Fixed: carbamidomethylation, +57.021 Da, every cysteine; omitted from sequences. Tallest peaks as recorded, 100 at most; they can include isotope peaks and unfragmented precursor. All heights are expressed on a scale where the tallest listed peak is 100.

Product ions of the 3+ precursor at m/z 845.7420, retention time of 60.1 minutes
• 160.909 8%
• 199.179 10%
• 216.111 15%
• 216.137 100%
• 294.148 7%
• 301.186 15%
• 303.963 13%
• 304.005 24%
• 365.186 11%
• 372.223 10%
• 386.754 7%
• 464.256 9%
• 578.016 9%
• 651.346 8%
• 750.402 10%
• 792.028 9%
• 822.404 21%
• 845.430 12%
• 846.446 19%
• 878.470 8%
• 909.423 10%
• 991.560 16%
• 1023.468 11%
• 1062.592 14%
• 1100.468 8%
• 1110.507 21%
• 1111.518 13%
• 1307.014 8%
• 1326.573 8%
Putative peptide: LLTGEHVGALAM(ox)SESNSGSDVVSMK
Conf.: secure
Mods: oxidation on M12 | Elemental formula: C104H175N29O40S2 | Theoretical neutral mass: 2534.1993 Da | Backbone bonds with an ion: 12 of 24 | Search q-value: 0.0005 | Residues whose order the peaks leave open: L1-H6, G8-A9, S13-E14, G18-V21, S23-K25
Fragment annotation: 365.186: y3, 464.256: y4, 822.404: y8, 909.423: y9, 1023.468: y10, 1110.507: y11, 1326.573: y13, 651.346: b6, 750.402: b7, 878.470: b9, 991.560: b10, 1062.592: b11, 199.179: a2, 1111.518: y11 isotope

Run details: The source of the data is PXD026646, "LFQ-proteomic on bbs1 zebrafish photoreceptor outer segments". The biological material was derived from Danio rerio. The sample: material: photoreceptor outer segments (retina); genotype: wild type sibling; time: adult, 5 months; extract: sucrose gradient enriched outer segments. The digest was prepared with trypsin. Instrument: Q Exactive HF (fragmentation by HCD).